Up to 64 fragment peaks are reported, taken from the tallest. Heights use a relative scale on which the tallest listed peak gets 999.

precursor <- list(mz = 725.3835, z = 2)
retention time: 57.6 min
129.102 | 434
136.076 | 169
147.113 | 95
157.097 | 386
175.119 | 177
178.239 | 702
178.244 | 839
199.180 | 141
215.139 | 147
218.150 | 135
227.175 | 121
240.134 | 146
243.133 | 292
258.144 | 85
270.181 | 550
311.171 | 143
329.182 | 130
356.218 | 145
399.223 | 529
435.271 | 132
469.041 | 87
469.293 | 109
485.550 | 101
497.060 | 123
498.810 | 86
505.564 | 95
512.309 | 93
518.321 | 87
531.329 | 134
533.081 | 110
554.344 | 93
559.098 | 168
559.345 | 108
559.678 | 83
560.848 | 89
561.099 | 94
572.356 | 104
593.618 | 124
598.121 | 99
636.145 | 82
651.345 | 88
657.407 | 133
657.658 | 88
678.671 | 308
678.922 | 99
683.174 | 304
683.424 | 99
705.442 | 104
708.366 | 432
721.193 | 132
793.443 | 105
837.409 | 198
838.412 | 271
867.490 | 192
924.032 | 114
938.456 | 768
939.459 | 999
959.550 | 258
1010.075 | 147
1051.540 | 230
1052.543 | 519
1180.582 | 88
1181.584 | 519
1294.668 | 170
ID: (carb)-LLEITEGSEFLR (fairly confident)
Modifications: carbamylation on the N-terminus; Theoretical neutral mass: 1448.7511 Da; Mass error: +0.9 ppm; Backbone bonds with an ion: 9 of 11; Protein: Iron-sulfur cluster assembly 2 homolog, mitochondrial (ISCA2, Q86U28); Organism: Homo sapiens; Observed mass: 1448.752 Da; Order taken from the database: S8-E9, F10-L11
Matched peaks: 175.119 = y1+; 435.271 = y3+; 651.345 = y5+; 708.366 = y6+; 837.409 = y7+; 938.456 = y8+; 1051.540 = y9+; 1180.582 = y10+; 157.097 = b1+; 270.181 = b2+; 399.223 = b3+; 512.309 = b4+; 129.102 = a1+; 356.218 = int. LEI

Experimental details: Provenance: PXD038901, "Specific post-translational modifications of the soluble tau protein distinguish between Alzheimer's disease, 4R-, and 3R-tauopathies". Sample: Homo sapiens. Recorded for this sample: material: post mortem brain cortex. Enzyme used for proteolysis: trypsin. The spectra come from Orbitrap Fusion Lumos, and fragmentation was by HCD.